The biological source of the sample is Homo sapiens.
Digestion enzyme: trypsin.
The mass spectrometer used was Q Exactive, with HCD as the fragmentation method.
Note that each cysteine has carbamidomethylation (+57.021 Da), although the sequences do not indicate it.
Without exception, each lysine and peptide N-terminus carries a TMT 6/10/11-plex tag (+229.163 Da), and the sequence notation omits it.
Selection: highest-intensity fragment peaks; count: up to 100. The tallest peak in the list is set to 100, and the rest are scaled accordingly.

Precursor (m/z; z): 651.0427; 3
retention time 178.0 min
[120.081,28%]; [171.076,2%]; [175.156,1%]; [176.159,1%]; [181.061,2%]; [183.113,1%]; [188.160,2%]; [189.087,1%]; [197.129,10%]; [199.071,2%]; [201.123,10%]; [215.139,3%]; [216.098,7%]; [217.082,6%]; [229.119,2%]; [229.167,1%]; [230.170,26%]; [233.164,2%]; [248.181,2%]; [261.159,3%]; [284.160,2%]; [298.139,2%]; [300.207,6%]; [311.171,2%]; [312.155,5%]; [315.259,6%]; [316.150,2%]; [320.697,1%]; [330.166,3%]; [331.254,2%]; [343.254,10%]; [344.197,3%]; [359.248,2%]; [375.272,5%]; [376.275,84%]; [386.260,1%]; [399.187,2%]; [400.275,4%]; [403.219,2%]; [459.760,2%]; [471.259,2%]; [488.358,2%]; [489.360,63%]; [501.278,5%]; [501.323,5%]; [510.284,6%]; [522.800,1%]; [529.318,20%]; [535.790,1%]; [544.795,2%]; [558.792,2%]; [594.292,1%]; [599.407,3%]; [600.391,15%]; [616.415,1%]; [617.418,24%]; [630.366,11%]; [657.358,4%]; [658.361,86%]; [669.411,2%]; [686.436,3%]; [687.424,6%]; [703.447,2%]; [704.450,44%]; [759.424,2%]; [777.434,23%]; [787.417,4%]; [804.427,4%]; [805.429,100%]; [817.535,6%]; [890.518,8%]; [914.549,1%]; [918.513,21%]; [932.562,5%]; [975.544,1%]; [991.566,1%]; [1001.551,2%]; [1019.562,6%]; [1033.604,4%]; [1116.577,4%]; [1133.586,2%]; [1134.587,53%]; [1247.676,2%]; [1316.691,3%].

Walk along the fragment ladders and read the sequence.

The precursor ion (m/z 651.0427, charge 3+) has a neutral mass of 1950.106 Da.

The y ladder begins at 19.018 (water plus a proton) and is read from the C-terminus:
y1 376.275: +357.257 = K(+229.16)
y2 489.360: +113.085 = L/I
y3 617.418: +128.058 = Q
y4 704.450: +87.032 = S
y5 817.535: +113.085 = L/I
y6 932.562: +115.027 = D
y7 1033.604: +101.042 = T
The whole peptide (MH+) lies 917.51 above the last y ion, matching residues not identified by this step

From a start of one proton (1.007), the b ions read from the N-terminal end:
b1 343.254: +342.247 = L/I with the terminal +229.16
b2 400.275: +57.021 = G
b3 529.318: +129.043 = E
b4 658.361: +129.043 = E
b5 805.429: +147.068 = F
b6 918.513: +113.084 = L/I
b7 1019.562: +101.049 = T
b8 1134.587: +115.025 = D
b9 1247.676: +113.089 = L/I

Match: IGEEFLTDLSQLK, calculated mass 1950.108 Da. Note that the steps do not separate L from I.

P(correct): 0.99
Peak annotations:
120.081 F immonium
183.113 LS-H2O internal
189.087 TD-CO internal
197.129 LT-H2O internal
199.071 TD-H2O internal
201.123 LS internal
215.139 LT internal
216.098 SQ internal
217.082 TD internal
229.119 DL internal
230.170 whole tag
233.164 FL-CO internal
261.159 FL internal
298.139 DLS-H2O internal
312.155 LTD-H2O internal
315.259 a1
316.150 DLS internal
330.166 LTD internal
343.254 b1
359.248 y1-NH3
376.275 y1
400.275 b2
489.360 y2
501.323 a3
529.318 b3
599.407 y3-H2O
600.391 y3-NH3
617.418 y3
630.366 a4
658.361 b4
686.436 y4-H2O
687.424 y4-NH3
704.450 y4
777.434 a5
787.417 b5-H2O
805.429 b5
817.535 y5
890.518 a6
914.549 y6-H2O
918.513 b6
932.562 y6
991.566 a7
1001.551 b7-H2O
1019.562 b7
1033.604 y7
1116.577 b8-H2O
1134.587 b8
1247.676 b9
1316.691 b10-H2O